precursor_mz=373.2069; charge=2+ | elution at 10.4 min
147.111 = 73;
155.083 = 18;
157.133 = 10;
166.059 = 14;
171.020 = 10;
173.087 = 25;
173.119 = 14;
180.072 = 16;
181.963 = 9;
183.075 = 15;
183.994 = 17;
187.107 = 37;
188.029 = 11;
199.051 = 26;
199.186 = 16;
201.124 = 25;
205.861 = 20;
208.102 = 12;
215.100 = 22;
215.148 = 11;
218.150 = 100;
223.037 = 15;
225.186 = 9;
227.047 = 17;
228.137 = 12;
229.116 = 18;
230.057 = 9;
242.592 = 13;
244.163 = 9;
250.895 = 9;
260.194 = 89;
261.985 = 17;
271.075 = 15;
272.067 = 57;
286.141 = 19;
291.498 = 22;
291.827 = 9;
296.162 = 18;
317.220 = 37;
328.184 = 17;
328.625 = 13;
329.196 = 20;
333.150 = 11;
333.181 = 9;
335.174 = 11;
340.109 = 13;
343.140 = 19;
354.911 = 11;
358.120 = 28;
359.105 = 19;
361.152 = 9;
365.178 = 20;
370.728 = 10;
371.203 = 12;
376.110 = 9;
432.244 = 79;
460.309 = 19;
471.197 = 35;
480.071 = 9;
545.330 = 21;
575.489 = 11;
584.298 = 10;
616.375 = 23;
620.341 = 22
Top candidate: EALDVAK
Match confidence: 99%
PTMs: none
Chemical formula: C32H56N8O12
Monoisotopic mass: 744.4018 Da
Precursor error: -3.4 ppm
Matched intensity: 33%
Bond coverage: 6 of 6
Measured neutral mass: 744.399 Da
Fragment assignments: 147.111 y1; 218.150 y2; 317.220 y3; 432.244 y4; 545.330 y5; 616.375 y6; 201.124 y2-NH3; 183.075 b2-H2O; 296.162 b3-H2O; 173.087 a2; 286.141 internal DVA; 328.184 internal LDV

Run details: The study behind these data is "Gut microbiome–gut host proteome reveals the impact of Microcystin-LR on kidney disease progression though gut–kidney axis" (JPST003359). Experimental condition: treatment: no microcystin-LR. Cleaved with trypsin.